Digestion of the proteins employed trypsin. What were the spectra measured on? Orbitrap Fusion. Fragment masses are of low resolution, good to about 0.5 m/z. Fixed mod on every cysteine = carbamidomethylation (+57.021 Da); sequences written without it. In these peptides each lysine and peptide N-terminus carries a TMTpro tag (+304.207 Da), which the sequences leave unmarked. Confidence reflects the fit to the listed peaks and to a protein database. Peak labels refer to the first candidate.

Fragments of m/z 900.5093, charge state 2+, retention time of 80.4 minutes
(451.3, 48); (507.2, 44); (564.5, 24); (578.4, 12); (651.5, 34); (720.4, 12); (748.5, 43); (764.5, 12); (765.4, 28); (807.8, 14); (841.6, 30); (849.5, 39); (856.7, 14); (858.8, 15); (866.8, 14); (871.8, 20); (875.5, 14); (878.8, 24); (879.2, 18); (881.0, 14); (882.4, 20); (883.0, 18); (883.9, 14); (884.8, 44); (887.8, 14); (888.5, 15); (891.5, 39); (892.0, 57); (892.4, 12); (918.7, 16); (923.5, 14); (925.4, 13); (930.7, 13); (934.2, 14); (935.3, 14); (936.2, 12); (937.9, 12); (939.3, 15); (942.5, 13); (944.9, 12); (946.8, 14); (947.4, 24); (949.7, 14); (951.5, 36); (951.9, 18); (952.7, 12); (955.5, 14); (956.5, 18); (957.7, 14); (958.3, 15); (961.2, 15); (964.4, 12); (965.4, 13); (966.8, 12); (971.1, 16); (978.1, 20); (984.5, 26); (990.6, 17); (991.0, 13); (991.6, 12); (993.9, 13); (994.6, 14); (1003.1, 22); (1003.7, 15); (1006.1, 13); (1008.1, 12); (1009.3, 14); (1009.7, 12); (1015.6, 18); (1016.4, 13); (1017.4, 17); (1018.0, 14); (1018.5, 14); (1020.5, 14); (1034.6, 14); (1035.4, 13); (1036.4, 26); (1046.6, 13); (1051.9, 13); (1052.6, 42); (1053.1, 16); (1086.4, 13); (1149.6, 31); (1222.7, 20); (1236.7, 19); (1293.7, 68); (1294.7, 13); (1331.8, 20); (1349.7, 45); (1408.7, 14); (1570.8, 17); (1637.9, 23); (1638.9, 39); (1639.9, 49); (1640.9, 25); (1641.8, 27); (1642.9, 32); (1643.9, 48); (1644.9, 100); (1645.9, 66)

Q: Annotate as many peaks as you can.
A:
1293.7,y9
451.3,y1
1349.7,b10
507.2,b2
748.5,b5
1052.6,y6
891.5,prec-H2O²⁺
849.5,b6
951.5,y5
651.5,y3
1149.6,b8
765.4,y4
564.5,y2
1331.8,b10-H2O
1222.7,y8
1236.7,b9
1408.7,y10
1034.6,y6-H2O
1294.7,y9 isotope
578.4,b3

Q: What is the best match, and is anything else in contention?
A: SDAGLTWNSLK
Conf.: 99%

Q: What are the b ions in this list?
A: b2, b3, b5, b6, b8, b9 and b10.

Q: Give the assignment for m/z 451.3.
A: m/z 451.3 is identified as y1, representing the last residue (K), charge 1+.